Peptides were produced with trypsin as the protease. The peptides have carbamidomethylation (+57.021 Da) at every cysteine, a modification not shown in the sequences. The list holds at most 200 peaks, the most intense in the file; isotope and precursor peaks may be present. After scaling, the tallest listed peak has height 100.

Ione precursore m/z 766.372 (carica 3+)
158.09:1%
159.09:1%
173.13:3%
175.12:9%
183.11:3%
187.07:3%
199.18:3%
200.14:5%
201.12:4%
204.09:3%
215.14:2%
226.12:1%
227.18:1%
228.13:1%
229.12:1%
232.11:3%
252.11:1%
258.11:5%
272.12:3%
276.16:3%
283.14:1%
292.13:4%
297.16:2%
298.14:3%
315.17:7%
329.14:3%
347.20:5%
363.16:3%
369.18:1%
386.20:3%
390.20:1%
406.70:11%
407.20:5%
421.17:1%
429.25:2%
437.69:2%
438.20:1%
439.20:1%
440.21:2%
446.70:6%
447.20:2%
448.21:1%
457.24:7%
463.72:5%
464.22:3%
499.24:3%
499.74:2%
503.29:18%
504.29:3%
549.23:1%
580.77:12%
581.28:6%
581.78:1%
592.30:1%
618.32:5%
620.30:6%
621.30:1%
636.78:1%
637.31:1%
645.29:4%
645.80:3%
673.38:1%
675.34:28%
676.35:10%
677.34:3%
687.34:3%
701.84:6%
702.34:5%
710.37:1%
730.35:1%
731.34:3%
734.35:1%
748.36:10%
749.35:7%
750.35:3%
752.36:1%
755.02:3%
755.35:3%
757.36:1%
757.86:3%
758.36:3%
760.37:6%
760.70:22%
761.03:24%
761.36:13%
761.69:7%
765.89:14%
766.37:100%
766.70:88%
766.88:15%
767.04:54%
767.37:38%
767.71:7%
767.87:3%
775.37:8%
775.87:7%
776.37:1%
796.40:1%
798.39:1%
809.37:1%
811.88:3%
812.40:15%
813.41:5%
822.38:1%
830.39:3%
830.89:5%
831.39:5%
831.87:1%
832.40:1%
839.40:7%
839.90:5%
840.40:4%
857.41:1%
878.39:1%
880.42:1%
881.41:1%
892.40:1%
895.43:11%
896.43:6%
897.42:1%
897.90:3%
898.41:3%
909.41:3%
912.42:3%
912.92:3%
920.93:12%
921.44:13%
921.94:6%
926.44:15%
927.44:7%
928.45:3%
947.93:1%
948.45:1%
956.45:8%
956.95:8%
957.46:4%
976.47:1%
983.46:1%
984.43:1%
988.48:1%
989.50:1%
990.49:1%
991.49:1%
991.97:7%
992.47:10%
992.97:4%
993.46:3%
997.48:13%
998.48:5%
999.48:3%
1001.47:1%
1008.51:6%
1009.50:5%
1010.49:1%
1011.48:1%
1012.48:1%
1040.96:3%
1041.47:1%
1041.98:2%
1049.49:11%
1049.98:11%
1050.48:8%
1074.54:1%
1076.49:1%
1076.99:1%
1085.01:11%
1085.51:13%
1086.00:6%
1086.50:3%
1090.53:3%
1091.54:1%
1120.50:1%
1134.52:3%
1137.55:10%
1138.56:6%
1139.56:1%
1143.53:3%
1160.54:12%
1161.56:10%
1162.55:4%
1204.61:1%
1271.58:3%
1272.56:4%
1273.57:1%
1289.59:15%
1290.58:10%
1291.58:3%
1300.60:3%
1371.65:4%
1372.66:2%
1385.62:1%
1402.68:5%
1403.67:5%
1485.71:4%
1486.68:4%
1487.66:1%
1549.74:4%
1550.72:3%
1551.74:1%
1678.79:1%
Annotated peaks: 175.12: y_1 | 276.16: y_2 | 347.20: y_3 | 503.29: y_5 | 618.32: y_6 | 675.34: y_7 | 812.40: y_8 | 406.70: y_8++ | 926.44: y_9 | 463.72: y_9++ | 997.48: y_10 | 499.24: y_10++ | 1160.54: y_11 | 580.77: y_11++ | 1289.59: y_12 | 645.29: y_12++ | 1402.68: y_13 | 701.84: y_13++ | 1549.74: y_14 | 775.37: y_14++ | 839.40: y_15++ | 920.93: y_16++ | 956.45: y_17++ | 991.97: y_18++ | 1049.49: y_19++ | 1085.01: y_20++ | 200.14: b_2 | 315.17: b_3 | 386.20: b_4 | 457.24: b_5 | 620.30: b_6 | 748.36: b_7 | 895.43: b_8 | 448.21: b_8++ | 1008.51: b_9 | 1137.55: b_10 | 1300.60: b_11 | 1371.65: b_12 | 1485.71: b_13 | 811.88: b_14++ | 897.90: b_16++ | 158.09: y_1-NH3 | 429.25: y_4-NH3 | 909.41: y_9-NH3 | 1143.53: y_11-NH3 | 1271.58: y_12-H2O | 1272.56: y_12-NH3 | 636.78: y_12-NH3++ | 1385.62: y_13-NH3 | 830.39: y_15-H2O++ | 830.89: y_15-NH3++ | 912.42: y_16-NH3++ | 947.93: y_17-NH3++ | 983.46: y_18-NH3++ | 1040.96: y_19-NH3++ | 1076.49: y_20-NH3++ | 183.11: b_2-NH3 | 297.16: b_3-H2O | 298.14: b_3-NH3 | 369.18: b_4-NH3 | 440.21: b_5-NH3 | 730.35: b_7-H2O | 731.34: b_7-NH3 | 878.39: b_8-NH3 | 990.49: b_9-H2O | 991.49: b_9-NH3 | 734.35: b_13-H2O++ | 831.87: b_15-NH3++ | 760.37: p-H2O+++ | 760.70: p-NH3+++ | 766.37: p+++ | 187.07: internal AD | 228.13: internal GVA | 252.11: internal NH | 258.11: internal ADA | 272.12: internal DGV | 292.13: internal YQ | 329.14: internal ADAA | 363.16: internal AYQ | 390.20: internal FIE | 421.17: internal DAAY | 439.20: internal YQF | 407.20: y_8++ isotope | 464.22: y_9++ isotope | 499.74: y_10++ isotope | 504.29: y_5 isotope | 581.28: y_11++ isotope | 581.78: y_11++ 2nd isotope | 645.80: y_12++ isotope | 676.35: y_7 isotope | 702.34: y_13++ isotope | 761.03: p-NH3+++ isotope | 761.36: p-NH3+++ 2nd isotope | 761.69: p-NH3+++ 3rd isotope | 766.70: p+++ isotope | 767.04: p+++ 2nd isotope | 767.37: p+++ 3rd isotope | 775.87: y_14++ isotope | 776.37: y_14++ 2nd isotope | 813.41: y_8 isotope | 831.39: y_15-NH3++ isotope | 896.43: b_8 isotope | 898.41: b_16++ isotope | 912.92: y_16-NH3++ isotope | 921.44: y_16++ isotope | 921.94: y_16++ 2nd isotope | 927.44: y_9 isotope | 928.45: y_9 2nd isotope | 956.95: y_17++ isotope | 957.46: y_17++ 2nd isotope | 992.47: y_18++ isotope | 992.97: y_18++ 2nd isotope | 993.46: y_18++ 3rd isotope | 998.48: y_10 isotope | 999.48: y_10 2nd isotope | 1041.47: y_19-NH3++ isotope | 1041.98: y_19-NH3++ 2nd isotope | 1049.98: y_19++ isotope | 1050.48: y_19++ 2nd isotope | 1085.51: y_20++ isotope | 1086.00: y_20++ 2nd isotope | 1086.50: y_20++ 3rd isotope | 1273.57: y_12-NH3 isotope | 1290.58: y_12 isotope | 1291.58: y_12 2nd isotope | 1372.66: b_12 isotope | 1403.67: y_13 isotope
Top hit: KADAAYQFIEYANHGDGVATR
Confidence in the match: 0.99
PTMs: none
Chemical formula: C101H149N29O33